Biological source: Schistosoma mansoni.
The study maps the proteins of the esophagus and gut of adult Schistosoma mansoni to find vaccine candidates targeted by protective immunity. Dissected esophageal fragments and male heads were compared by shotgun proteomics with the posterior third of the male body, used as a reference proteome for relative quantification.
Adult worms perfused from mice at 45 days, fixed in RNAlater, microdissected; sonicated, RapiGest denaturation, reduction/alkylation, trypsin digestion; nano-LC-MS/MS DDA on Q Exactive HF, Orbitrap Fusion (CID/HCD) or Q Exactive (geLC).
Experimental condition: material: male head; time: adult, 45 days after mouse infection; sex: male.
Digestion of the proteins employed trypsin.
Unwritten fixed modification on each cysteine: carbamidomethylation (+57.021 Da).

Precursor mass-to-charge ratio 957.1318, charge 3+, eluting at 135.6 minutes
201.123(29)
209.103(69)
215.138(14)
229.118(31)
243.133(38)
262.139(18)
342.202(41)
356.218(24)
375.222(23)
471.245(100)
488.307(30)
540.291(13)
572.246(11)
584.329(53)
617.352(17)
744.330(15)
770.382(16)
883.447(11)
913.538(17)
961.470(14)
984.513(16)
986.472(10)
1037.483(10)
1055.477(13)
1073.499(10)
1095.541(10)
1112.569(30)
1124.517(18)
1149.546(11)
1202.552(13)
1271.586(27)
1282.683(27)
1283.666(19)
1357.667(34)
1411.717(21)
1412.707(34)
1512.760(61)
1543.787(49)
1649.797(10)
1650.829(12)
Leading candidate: HATFDTALESFHTEGIQTITELHDR - near certain, 99%
Mods: none
Error: +2.0 ppm
Bond coverage: 14 of 24
Protein's organism: Schistosoma mansoni
Precursor neutral mass: 2868.374 Da
Order not fixed by the main ion series: H1-A2, T3-D5, T6-A7, L8-E9, G15-I16, T20-E21, L22-R25
Peak labels:
209.10 b2
215.14 internal TI
243.13 internal LE
262.14 y4-NH3++
540.29 y4
572.25 b5
744.33 b7
770.38 y6
883.45 y7
984.51 y8
986.47 b9
1055.48 b10-H2O
1073.50 b10
1095.54 y9-NH3
1112.57 y9
1202.55 b11-H2O
1282.68 y11
1357.67 y24-H2O++
1411.72 y12
1512.76 y13
1649.80 y14